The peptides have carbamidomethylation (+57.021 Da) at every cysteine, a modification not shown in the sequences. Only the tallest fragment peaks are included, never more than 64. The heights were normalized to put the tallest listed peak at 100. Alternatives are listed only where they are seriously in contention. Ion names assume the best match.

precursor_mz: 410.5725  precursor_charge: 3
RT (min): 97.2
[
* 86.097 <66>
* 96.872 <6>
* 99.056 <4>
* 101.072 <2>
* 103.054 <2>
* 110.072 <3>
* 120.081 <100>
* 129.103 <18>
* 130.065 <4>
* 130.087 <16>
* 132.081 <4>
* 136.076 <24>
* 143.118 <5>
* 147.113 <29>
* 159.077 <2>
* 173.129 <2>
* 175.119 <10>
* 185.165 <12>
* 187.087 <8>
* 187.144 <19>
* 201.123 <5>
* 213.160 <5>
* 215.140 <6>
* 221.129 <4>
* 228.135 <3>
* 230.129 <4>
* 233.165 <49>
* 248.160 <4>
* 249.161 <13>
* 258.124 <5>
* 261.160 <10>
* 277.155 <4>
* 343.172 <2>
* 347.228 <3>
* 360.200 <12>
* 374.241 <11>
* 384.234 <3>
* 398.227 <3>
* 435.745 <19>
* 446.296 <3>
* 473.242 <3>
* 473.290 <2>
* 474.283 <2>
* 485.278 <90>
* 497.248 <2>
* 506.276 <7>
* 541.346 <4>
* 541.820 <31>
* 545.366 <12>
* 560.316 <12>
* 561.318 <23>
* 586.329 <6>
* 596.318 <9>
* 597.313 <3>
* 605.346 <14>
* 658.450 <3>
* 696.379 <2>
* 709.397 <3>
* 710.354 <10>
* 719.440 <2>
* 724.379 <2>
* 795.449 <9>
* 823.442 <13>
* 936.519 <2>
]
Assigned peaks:
86.097: L/I immonium
101.072: Q immonium
120.081: F immonium
129.103: y(1)-H2O
130.087: y(1)-NH3
147.113: y(1)
185.165: LV-CO internal
213.160: LV internal
228.135: VQ internal
233.165: a(2)
261.160: b(2)
374.241: y(4)
384.234: VQR internal
435.745: y(8)++
485.278: y(9)++
497.248: QRPD internal
541.820: y(10)++
Peptide: FLVQRPDGGIK
Estimated confidence: 0.99
Modifications: none
Chemical formula: C56H92N16O15
Monoisotopic mass: 1228.6928 Da
Bonds covered: 5 of 10
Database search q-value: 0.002
Order not shown by the fragments: Q4-D7, G8-I10

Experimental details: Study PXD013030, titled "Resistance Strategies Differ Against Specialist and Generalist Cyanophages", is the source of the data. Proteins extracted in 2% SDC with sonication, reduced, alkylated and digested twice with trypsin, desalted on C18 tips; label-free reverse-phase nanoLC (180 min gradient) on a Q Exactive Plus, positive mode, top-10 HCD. Sample details: organism: Synechococcus; treatment: cyanophage infection. Digest: trypsin. Spectra were acquired by HCD fragmentation.